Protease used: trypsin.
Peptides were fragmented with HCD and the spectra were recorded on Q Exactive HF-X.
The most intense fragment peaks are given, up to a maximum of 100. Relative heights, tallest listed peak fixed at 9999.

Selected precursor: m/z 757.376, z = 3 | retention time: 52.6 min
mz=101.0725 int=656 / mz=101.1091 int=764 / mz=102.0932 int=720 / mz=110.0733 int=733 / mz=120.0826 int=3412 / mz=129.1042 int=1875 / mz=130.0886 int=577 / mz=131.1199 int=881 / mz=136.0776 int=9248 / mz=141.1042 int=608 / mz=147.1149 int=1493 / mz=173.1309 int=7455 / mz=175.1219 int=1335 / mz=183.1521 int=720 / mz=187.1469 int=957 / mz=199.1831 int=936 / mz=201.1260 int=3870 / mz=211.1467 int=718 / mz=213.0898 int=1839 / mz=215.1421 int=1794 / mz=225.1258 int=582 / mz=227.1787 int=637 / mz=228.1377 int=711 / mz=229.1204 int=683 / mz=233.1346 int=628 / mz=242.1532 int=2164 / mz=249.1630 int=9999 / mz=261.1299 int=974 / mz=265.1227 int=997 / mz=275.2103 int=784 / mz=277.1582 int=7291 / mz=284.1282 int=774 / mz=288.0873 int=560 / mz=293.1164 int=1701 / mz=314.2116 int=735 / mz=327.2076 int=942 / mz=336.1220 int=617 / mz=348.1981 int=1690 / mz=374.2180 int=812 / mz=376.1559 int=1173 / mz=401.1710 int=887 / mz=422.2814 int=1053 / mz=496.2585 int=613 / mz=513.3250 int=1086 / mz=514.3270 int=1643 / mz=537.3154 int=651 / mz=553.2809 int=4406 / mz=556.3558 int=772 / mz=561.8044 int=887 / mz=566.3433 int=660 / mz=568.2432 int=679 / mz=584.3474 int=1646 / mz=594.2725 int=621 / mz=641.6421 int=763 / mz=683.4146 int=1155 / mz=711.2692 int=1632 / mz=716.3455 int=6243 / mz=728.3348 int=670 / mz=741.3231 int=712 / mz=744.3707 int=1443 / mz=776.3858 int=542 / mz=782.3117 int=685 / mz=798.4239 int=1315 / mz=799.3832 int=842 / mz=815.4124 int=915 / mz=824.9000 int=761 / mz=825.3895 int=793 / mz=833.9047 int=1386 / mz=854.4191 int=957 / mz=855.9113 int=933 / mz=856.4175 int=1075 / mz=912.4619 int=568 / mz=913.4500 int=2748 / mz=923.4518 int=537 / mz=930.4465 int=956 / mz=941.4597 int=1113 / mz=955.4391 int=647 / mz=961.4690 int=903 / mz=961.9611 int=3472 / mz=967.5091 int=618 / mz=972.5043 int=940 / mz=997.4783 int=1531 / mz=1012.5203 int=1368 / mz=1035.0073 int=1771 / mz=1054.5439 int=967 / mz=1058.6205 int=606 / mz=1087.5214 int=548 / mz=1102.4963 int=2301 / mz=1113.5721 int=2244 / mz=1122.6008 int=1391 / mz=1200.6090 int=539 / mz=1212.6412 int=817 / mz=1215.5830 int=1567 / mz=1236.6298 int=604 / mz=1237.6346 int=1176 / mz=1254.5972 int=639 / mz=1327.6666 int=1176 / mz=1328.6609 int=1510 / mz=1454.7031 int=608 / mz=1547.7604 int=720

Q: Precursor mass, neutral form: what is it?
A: By the relation M = (m/z − 1.00728) × 3, M is 2269.106 Da.

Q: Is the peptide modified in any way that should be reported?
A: No, nothing to report.

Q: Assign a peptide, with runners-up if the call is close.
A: LYAPDYGYDVTVDNFDFKK
P(correct): 90%

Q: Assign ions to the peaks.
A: 101.1091 imm. K, 120.0826 imm. F, 129.1042 y1-H2O, 130.0886 y1-NH3, 136.0776 imm. Y, 147.1149 y1, 249.1630 a2, 275.2103 y2, 277.1582 b2, 284.1282 int. APD, 336.1220 int. DYG, 348.1981 b3, 376.1559 int. PDY, 422.2814 y3, 537.3154 y4, 641.6421 y16+++, 711.2692 int. PDYGYD, 798.4239 y6, 855.9113 y14++, 856.4175 y14++ isotope, 913.4500 y7, 961.9611 y16++, 997.4783 y17++, 1012.5203 y8, 1113.5721 y9, 1212.6412 y10, 1327.6666 y11, 1328.6609 y11 isotope, 1547.7604 y13